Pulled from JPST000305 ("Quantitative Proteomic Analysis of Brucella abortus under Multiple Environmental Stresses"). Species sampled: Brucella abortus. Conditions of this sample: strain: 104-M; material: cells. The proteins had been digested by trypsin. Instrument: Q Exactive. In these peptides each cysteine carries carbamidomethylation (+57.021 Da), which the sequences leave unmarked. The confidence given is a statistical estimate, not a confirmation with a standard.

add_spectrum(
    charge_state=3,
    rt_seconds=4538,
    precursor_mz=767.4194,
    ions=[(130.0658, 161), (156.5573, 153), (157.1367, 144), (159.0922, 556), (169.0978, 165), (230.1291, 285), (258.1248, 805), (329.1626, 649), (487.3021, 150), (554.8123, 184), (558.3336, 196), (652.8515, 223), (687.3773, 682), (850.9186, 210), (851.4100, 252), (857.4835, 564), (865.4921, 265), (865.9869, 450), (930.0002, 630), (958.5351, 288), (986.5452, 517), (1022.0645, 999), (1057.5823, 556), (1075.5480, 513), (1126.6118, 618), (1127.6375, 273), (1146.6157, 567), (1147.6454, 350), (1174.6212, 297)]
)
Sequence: unknown
Measured neutral mass: 2299.236 Da